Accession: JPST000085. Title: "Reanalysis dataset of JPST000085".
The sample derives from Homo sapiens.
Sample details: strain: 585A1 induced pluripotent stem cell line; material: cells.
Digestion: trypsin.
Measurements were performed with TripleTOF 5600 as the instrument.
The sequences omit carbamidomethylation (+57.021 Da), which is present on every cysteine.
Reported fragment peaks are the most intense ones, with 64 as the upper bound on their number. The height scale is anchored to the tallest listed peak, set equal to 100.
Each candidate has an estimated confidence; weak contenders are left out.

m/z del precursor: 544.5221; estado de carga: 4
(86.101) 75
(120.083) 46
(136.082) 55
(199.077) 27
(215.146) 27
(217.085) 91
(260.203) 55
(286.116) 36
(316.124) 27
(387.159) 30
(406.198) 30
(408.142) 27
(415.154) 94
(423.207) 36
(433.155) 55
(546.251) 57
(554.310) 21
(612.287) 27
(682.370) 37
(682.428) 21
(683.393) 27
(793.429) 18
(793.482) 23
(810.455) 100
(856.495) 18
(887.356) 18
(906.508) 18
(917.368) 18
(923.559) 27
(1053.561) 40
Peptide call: TDSEIYEDAVELQQFFIK (prob. 0.60); anything else (prob. 0.40)
Peak labels:
810.455 y6+
217.085 b2+
433.155 b4+
546.251 b5+
793.429 y6-NH3+
906.508 y7-NH3+
415.154 b4-H2O+
406.198 internal-EIY
408.142 internal-YED
120.083 immonium F